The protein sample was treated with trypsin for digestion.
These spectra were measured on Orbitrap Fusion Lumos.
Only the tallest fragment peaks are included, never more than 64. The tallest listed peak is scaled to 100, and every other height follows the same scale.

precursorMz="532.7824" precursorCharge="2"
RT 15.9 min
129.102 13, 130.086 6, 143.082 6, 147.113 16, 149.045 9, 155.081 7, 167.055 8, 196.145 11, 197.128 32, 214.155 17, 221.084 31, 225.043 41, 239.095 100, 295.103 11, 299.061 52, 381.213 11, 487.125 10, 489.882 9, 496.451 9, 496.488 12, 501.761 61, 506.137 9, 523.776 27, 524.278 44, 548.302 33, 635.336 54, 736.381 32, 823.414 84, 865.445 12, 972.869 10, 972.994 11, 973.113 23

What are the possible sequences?
QLSTSSNSLK
Confidence: very strong
Runners-up: n/a

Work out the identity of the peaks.
y1-18 (129.102), y1-17 (130.086), y1 (147.113), a2 (214.155), precursor-18^2 (523.776), y5 (548.302), y6 (635.336), y7 (736.381), y8 (823.414)

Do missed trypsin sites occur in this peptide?
None.

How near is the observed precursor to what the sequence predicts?
Theoretical m/z = 532.7828, thus error = -0.7 ppm.